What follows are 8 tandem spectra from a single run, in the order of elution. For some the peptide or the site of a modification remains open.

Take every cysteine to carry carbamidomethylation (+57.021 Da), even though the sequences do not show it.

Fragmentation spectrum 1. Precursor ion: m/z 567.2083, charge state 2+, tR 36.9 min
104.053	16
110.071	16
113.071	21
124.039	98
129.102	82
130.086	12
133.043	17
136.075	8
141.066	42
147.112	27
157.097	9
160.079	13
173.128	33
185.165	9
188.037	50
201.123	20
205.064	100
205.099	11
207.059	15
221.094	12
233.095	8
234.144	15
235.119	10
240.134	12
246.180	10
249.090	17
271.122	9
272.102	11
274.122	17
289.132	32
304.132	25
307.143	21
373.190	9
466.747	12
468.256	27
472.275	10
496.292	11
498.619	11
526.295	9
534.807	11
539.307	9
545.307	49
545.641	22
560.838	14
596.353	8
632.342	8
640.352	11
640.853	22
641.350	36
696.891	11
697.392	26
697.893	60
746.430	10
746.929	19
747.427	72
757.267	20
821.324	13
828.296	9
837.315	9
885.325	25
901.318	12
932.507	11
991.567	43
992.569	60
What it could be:
1. M[Oxidation]TGAGMM[Oxidation]DCK (45%)
2. M[Oxidation]TGAGM[Oxidation]MDCK (45%)
Too few site-determining ions to place the modification firmly.
Fragment assignments for the leading candidate:
104.053	16	Imm-M
110.071	16	unknown
113.071	21	unknown
124.039	98	unknown
129.102	82	y1-H2O
130.086	12	y1-NH3
133.043	17	Imm-C(cam)
136.075	8	unknown
141.066	42	unknown
147.112	27	y1
157.097	9	unknown
160.079	13	unknown
173.128	33	unknown
185.165	9	unknown
188.037	50	unknown
201.123	20	unknown
205.064	100	unknown
205.099	11	unknown
207.059	15	unknown
221.094	12	a2
233.095	8	unknown
234.144	15	unknown
235.119	10	unknown
240.134	12	unknown
246.180	10	unknown
249.090	17	b2
271.122	9	unknown
272.102	11	unknown
274.122	17	unknown
289.132	32	y2-H2O
304.132	25	unknown
307.143	21	y2
373.190	9	unknown
466.747	12	unknown
468.256	27	unknown
472.275	10	unknown
496.292	11	unknown
498.619	11	unknown
526.295	9	unknown
534.807	11	unknown
539.307	9	unknown
545.307	49	unknown
545.641	22	unknown
560.838	14	unknown
596.353	8	unknown
632.342	8	unknown
640.352	11	unknown
640.853	22	unknown
641.350	36	unknown
696.891	11	unknown
697.392	26	unknown
697.893	60	unknown
746.430	10	unknown
746.929	19	unknown
747.427	72	unknown
757.267	20	y6
821.324	13	y8-CH4SO
828.296	9	y7
837.315	9	unknown
885.325	25	y8
901.318	12	unknown
932.507	11	unknown
991.567	43	unknown
992.569	60	unknown
Further peaks fit a co-eluting peptide: GM[Oxidation]VLCKPGQIKPHSK/3 at m/z 565.97, with 205.064 is b2, 234.144 is y2, 304.132 is b3, 468.256 is y4, 596.353 is y5, 991.567 is y9

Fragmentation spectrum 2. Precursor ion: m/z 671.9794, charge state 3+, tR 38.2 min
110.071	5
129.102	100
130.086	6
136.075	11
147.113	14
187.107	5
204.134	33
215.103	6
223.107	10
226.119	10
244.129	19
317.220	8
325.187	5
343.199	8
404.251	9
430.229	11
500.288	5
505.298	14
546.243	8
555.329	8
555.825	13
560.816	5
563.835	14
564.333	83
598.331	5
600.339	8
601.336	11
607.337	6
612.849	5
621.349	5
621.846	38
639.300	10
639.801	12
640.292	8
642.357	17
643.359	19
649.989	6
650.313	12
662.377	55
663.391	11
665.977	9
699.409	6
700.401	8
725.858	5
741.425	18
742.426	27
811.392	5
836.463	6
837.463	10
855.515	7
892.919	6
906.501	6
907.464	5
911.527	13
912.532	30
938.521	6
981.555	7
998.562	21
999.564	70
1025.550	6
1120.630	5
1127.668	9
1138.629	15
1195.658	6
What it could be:
1. QTYGNGETQEGTQSMVKR (60%)
Fragment assignments:
110.071	5	unknown
129.102	100	unknown
130.086	6	unknown
136.075	11	Imm-Y
147.113	14	unknown
187.107	5	unknown
204.134	33	unknown
215.103	6	unknown
223.107	10	unknown
226.119	10	unknown
244.129	19	unknown
317.220	8	unknown
325.187	5	unknown
343.199	8	unknown
404.251	9	unknown
430.229	11	unknown
500.288	5	unknown
505.298	14	unknown
546.243	8	unknown
555.329	8	unknown
555.825	13	unknown
560.816	5	unknown
563.835	14	unknown
564.333	83	unknown
598.331	5	unknown
600.339	8	unknown
601.336	11	unknown
607.337	6	unknown
612.849	5	unknown
621.349	5	unknown
621.846	38	unknown
639.300	10	unknown
639.801	12	unknown
640.292	8	unknown
642.357	17	unknown
643.359	19	unknown
649.989	6	unknown
650.313	12	unknown
662.377	55	unknown
663.391	11	unknown
665.977	9	precursor-H2O³⁺
699.409	6	unknown
700.401	8	unknown
725.858	5	y13²⁺
741.425	18	unknown
742.426	27	unknown
811.392	5	y15²⁺
836.463	6	unknown
837.463	10	unknown
855.515	7	unknown
892.919	6	y16²⁺
906.501	6	unknown
907.464	5	unknown
911.527	13	unknown
912.532	30	unknown
938.521	6	unknown
981.555	7	unknown
998.562	21	unknown
999.564	70	unknown
1025.550	6	unknown
1120.630	5	unknown
1127.668	9	unknown
1138.629	15	unknown
1195.658	6	unknown
Further peaks fit a co-eluting peptide: VDKSGIVHTSIGK/2 at m/z 670.88, with 147.113 is y1, 204.134 is y2, 215.103 is b2, 317.220 is y3, 343.199 is b3, 404.251 is y4, 430.229 is b4, 505.298 is y5, 600.339 is b6, 642.357 is y6, 741.425 is y7, 836.463 is b8, 911.527 is y9, 998.562 is y10

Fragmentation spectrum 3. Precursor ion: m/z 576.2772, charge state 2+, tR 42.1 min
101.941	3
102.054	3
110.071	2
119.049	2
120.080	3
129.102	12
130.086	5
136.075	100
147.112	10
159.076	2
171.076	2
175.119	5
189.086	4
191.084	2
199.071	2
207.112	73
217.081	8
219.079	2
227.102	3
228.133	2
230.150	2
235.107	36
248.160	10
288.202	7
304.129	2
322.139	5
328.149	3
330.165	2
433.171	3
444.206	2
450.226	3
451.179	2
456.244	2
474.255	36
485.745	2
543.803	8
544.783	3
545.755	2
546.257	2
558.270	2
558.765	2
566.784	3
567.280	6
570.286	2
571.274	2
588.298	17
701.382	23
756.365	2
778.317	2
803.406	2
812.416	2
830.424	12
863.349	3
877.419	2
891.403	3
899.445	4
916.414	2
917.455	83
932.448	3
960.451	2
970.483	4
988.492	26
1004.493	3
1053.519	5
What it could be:
1. YASELNPETK (90%)
Bond coverage: 8 of 9
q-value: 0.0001
Fragment assignments:
101.941	3	unknown
102.054	3	Imm-E
110.071	2	unknown
119.049	2	unknown
120.080	3	unknown
129.102	12	y1-H2O
130.086	5	y1-NH3
136.075	100	Imm-Y
147.112	10	y1
159.076	2	AS internal
171.076	2	unknown
175.119	5	unknown
189.086	4	SE-CO internal
191.084	2	unknown
199.071	2	SE-H2O internal
207.112	73	a2
217.081	8	SE internal
219.079	2	unknown
227.102	3	PE internal
228.133	2	LN internal
230.150	2	y2-H2O
235.107	36	b2
248.160	10	y2
288.202	7	unknown
304.129	2	b3-H2O
322.139	5	b3
328.149	3	PET internal
330.165	2	SEL internal
433.171	3	b4-H2O
444.206	2	SELN internal
450.226	3	y8-H2O²⁺
451.179	2	b4
456.244	2	y4-H2O
474.255	36	y4
485.745	2	y9-H2O²⁺
543.803	8	unknown
544.783	3	unknown
545.755	2	unknown
546.257	2	b5-H2O
558.270	2	unknown
558.765	2	unknown
566.784	3	unknown
567.280	6	precursor-H2O²⁺
570.286	2	y5-H2O
571.274	2	y5-NH3
588.298	17	y5
701.382	23	y6
756.365	2	unknown
778.317	2	unknown
803.406	2	unknown
812.416	2	y7-H2O
830.424	12	y7
863.349	3	unknown
877.419	2	unknown
891.403	3	unknown
899.445	4	y8-H2O
916.414	2	unknown
917.455	83	y8
932.448	3	unknown
960.451	2	unknown
970.483	4	y9-H2O
988.492	26	y9
1004.493	3	unknown
1053.519	5	unknown

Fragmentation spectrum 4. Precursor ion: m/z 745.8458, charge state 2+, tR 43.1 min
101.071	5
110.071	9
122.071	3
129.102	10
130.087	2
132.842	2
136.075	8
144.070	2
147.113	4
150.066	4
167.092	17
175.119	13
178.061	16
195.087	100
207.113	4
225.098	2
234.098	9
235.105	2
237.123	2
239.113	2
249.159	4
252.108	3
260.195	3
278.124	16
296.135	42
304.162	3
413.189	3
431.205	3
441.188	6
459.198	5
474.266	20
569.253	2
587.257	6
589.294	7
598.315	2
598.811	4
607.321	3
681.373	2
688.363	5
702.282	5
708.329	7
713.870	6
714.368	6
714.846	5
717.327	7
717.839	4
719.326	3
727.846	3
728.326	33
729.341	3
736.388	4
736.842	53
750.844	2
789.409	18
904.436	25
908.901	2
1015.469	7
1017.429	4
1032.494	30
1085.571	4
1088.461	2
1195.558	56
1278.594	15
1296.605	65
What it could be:
1. GHTYQDTVDAVER (99%)
Bond coverage: 11 of 12
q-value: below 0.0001
Fragment assignments:
101.071	5	Imm-Q
110.071	9	Imm-H
122.071	3	unknown
129.102	10	unknown
130.087	2	unknown
132.842	2	unknown
136.075	8	Imm-Y
144.070	2	unknown
147.113	4	unknown
150.066	4	unknown
167.092	17	a2
175.119	13	y1
178.061	16	unknown
195.087	100	b2
207.113	4	unknown
225.098	2	unknown
234.098	9	unknown
235.105	2	unknown
237.123	2	unknown
239.113	2	HT internal
249.159	4	unknown
252.108	3	unknown
260.195	3	unknown
278.124	16	b3-H2O
296.135	42	b3
304.162	3	y2
413.189	3	unknown
431.205	3	a4
441.188	6	b4-H2O
459.198	5	b4
474.266	20	y4
569.253	2	unknown
587.257	6	b5
589.294	7	y5
598.315	2	unknown
598.811	4	unknown
607.321	3	unknown
681.373	2	unknown
688.363	5	y6
702.282	5	b6
708.329	7	y12-H2O²⁺
713.870	6	unknown
714.368	6	unknown
714.846	5	unknown
717.327	7	unknown
717.839	4	unknown
719.326	3	unknown
727.846	3	unknown
728.326	33	unknown
729.341	3	unknown
736.388	4	unknown
736.842	53	precursor-H2O²⁺
750.844	2	unknown
789.409	18	y7
904.436	25	y8
908.901	2	unknown
1015.469	7	y9-NH3
1017.429	4	b9
1032.494	30	y9
1085.571	4	unknown
1088.461	2	b10
1195.558	56	y10
1278.594	15	y11-H2O
1296.605	65	y11

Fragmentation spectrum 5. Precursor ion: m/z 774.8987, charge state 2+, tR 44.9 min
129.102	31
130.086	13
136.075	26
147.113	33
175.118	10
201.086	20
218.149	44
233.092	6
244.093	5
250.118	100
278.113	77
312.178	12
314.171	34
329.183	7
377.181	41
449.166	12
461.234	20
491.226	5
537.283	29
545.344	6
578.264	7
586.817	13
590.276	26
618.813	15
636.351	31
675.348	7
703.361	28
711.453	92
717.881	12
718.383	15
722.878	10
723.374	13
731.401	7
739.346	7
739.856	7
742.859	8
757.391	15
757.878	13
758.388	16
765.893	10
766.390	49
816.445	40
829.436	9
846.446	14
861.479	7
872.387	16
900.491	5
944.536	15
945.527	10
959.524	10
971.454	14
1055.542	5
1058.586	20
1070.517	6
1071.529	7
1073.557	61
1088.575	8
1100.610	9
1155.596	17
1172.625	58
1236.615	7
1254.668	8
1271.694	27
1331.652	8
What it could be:
1. NYVNNKLIENEAK (90%)
Bond coverage: 11 of 12
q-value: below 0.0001
Fragment assignments:
129.102	31	y1-H2O
130.086	13	y1-NH3
136.075	26	Imm-Y
147.113	33	y1
175.118	10	unknown
201.086	20	EA internal
218.149	44	y2
233.092	6	unknown
244.093	5	EN internal
250.118	100	a2
278.113	77	b2
312.178	12	unknown
314.171	34	unknown
329.183	7	y3-H2O
377.181	41	b3
449.166	12	unknown
461.234	20	y4
491.226	5	b4
537.283	29	unknown
545.344	6	unknown
578.264	7	unknown
586.817	13	y10²⁺
590.276	26	y5
618.813	15	unknown
636.351	31	y11²⁺
675.348	7	unknown
703.361	28	y6
711.453	92	unknown
717.881	12	y12²⁺
718.383	15	y12²⁺ 13C
722.878	10	unknown
723.374	13	unknown
731.401	7	unknown
739.346	7	unknown
739.856	7	unknown
742.859	8	unknown
757.391	15	unknown
757.878	13	unknown
758.388	16	unknown
765.893	10	precursor-H2O²⁺
766.390	49	precursor-NH3²⁺
816.445	40	y7
829.436	9	unknown
846.446	14	b7
861.479	7	unknown
872.387	16	unknown
900.491	5	unknown
944.536	15	y8
945.527	10	unknown
959.524	10	b8
971.454	14	unknown
1055.542	5	unknown
1058.586	20	y9
1070.517	6	unknown
1071.529	7	unknown
1073.557	61	unknown
1088.575	8	b9
1100.610	9	unknown
1155.596	17	y10-NH3
1172.625	58	y10
1236.615	7	unknown
1254.668	8	y11-NH3
1271.694	27	y11
1331.652	8	b11

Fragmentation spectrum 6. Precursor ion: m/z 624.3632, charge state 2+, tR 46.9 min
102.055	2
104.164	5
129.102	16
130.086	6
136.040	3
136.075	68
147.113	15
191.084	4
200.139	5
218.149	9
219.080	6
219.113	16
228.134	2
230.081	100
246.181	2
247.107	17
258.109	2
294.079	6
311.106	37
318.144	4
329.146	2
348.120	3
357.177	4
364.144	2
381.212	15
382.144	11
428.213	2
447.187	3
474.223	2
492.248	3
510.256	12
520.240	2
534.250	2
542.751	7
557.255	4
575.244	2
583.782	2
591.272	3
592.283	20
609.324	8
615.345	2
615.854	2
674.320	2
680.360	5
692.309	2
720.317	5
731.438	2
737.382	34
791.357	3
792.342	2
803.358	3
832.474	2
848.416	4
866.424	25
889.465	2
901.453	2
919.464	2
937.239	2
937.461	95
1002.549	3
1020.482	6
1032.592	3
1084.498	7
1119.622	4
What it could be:
1. KSSLTGSVEIVK (90%)
Bond coverage: 7 of 11
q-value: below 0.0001
Fragment assignments:
102.055	2	Imm-E
104.164	5	unknown
129.102	16	y1-H2O
130.086	6	y1-NH3
136.040	3	unknown
136.075	68	unknown
147.113	15	y1
191.084	4	unknown
200.139	5	unknown
218.149	9	unknown
219.080	6	unknown
219.113	16	unknown
228.134	2	unknown
230.081	100	unknown
246.181	2	y2
247.107	17	unknown
258.109	2	unknown
294.079	6	unknown
311.106	37	unknown
318.144	4	unknown
329.146	2	unknown
348.120	3	unknown
357.177	4	unknown
364.144	2	unknown
381.212	15	unknown
382.144	11	unknown
428.213	2	unknown
447.187	3	unknown
474.223	2	unknown
492.248	3	unknown
510.256	12	unknown
520.240	2	unknown
534.250	2	unknown
542.751	7	unknown
557.255	4	unknown
575.244	2	unknown
583.782	2	unknown
591.272	3	unknown
592.283	20	unknown
609.324	8	unknown
615.345	2	unknown
615.854	2	precursor-NH3²⁺
674.320	2	unknown
680.360	5	unknown
692.309	2	unknown
720.317	5	unknown
731.438	2	y7
737.382	34	unknown
791.357	3	unknown
792.342	2	unknown
803.358	3	unknown
832.474	2	y8
848.416	4	unknown
866.424	25	unknown
889.465	2	b9
901.453	2	unknown
919.464	2	unknown
937.239	2	unknown
937.461	95	unknown
1002.549	3	b10
1020.482	6	unknown
1032.592	3	y10
1084.498	7	unknown
1119.622	4	y11
Further peaks fit a co-eluting peptide: YM[Oxidation]AEGAVEYAK/2 at m/z 624.28, with 218.149 is y2, 311.106 is b2, 381.212 is y3, 382.144 is b3, 510.256 is y4, 609.324 is y5, 680.360 is y6, 737.382 is y7, 866.424 is y8, 937.461 is y9, 1084.498 is y10

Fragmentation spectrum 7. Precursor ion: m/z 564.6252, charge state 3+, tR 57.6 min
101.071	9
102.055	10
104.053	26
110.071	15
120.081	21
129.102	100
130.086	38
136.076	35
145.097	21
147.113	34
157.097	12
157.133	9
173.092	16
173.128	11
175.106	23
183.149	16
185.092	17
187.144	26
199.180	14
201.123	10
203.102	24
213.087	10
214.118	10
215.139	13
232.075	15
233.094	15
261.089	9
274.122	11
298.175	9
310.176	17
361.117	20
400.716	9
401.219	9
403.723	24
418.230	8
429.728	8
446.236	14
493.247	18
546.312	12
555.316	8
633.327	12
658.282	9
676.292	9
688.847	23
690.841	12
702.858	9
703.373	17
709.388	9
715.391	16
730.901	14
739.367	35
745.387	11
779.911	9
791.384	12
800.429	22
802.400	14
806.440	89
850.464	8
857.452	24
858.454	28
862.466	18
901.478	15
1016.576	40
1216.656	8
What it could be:
1. TTICAEPIPYKVGDK (99%)
Bond coverage: 8 of 14
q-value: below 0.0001
Fragment assignments:
101.071	9	unknown
102.055	10	Imm-E
104.053	26	unknown
110.071	15	unknown
120.081	21	unknown
129.102	100	y1-H2O
130.086	38	y1-NH3
136.076	35	Imm-Y
145.097	21	unknown
147.113	34	y1
157.097	12	unknown
157.133	9	unknown
173.092	16	unknown
173.128	11	unknown
175.106	23	a2
183.149	16	unknown
185.092	17	b2-H2O
187.144	26	unknown
199.180	14	unknown
201.123	10	unknown
203.102	24	b2
213.087	10	unknown
214.118	10	unknown
215.139	13	unknown
232.075	15	unknown
233.094	15	unknown
261.089	9	unknown
274.122	11	unknown
298.175	9	b3-H2O
310.176	17	unknown
361.117	20	CAE internal
400.716	9	unknown
401.219	9	unknown
403.723	24	y7²⁺
418.230	8	y4
429.728	8	unknown
446.236	14	unknown
493.247	18	unknown
546.312	12	unknown
555.316	8	unknown
633.327	12	unknown
658.282	9	b6-H2O
676.292	9	b6
688.847	23	y12²⁺
690.841	12	unknown
702.858	9	unknown
703.373	17	unknown
709.388	9	y6
715.391	16	unknown
730.901	14	unknown
739.367	35	unknown
745.387	11	y13²⁺
779.911	9	unknown
791.384	12	unknown
800.429	22	unknown
802.400	14	unknown
806.440	89	y7
850.464	8	unknown
857.452	24	unknown
858.454	28	unknown
862.466	18	unknown
901.478	15	unknown
1016.576	40	y9
1216.656	8	y11

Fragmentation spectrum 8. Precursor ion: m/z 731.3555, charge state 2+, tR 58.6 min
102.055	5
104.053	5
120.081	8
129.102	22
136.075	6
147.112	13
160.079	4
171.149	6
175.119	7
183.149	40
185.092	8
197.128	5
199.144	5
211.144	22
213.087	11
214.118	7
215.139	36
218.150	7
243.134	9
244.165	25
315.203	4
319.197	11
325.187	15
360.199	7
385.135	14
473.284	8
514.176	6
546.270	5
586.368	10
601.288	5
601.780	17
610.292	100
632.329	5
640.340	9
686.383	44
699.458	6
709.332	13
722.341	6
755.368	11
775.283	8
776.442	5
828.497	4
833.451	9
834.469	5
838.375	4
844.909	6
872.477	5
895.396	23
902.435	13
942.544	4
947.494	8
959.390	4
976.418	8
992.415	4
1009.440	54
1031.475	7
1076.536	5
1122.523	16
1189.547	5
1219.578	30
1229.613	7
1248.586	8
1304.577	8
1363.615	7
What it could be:
1. EIPLNGEYCAAPK (99%)
Bond coverage: 10 of 12
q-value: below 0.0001
Fragment assignments:
102.055	5	a1
104.053	5	unknown
120.081	8	unknown
129.102	22	y1-H2O
136.075	6	Imm-Y
147.112	13	y1
160.079	4	unknown
171.149	6	unknown
175.119	7	unknown
183.149	40	IP-CO internal
185.092	8	unknown
197.128	5	unknown
199.144	5	unknown
211.144	22	IP internal
213.087	11	unknown
214.118	7	unknown
215.139	36	a2
218.150	7	unknown
243.134	9	b2
244.165	25	y2
315.203	4	y3
319.197	11	unknown
325.187	15	PLN internal
360.199	7	unknown
385.135	14	unknown
473.284	8	unknown
514.176	6	unknown
546.270	5	y5
586.368	10	unknown
601.288	5	y11-H2O²⁺
601.780	17	y11-NH3²⁺
610.292	100	y11²⁺
632.329	5	unknown
640.340	9	unknown
686.383	44	unknown
699.458	6	unknown
709.332	13	y6
722.341	6	unknown
755.368	11	unknown
775.283	8	unknown
776.442	5	unknown
828.497	4	unknown
833.451	9	unknown
834.469	5	unknown
838.375	4	y7
844.909	6	unknown
872.477	5	unknown
895.396	23	y8
902.435	13	unknown
942.544	4	unknown
947.494	8	unknown
959.390	4	unknown
976.418	8	unknown
992.415	4	y9-NH3
1009.440	54	y9
1031.475	7	unknown
1076.536	5	unknown
1122.523	16	y10
1189.547	5	unknown
1219.578	30	y11
1229.613	7	unknown
1248.586	8	unknown
1304.577	8	unknown
1363.615	7	unknown
Further peaks fit a co-eluting peptide: VNYKGTLIDGTEFDSSYKR/3 at m/z 731.70, with 175.119 is y1, 214.118 is b2, 640.340 is y5, 755.368 is y6, 902.435 is y7, 1031.475 is y8, 1189.547 is y10, 1304.577 is y11

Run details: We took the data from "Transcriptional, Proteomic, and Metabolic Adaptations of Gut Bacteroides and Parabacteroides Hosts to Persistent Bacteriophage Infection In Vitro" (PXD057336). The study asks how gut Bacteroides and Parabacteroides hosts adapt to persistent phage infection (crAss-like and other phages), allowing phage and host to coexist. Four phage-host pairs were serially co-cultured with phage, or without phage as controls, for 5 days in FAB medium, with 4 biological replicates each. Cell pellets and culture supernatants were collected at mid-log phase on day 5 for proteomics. The proteins had been digested by trypsin. Fragmentation was carried out by HCD, with Orbitrap Exploris 480 as the instrument.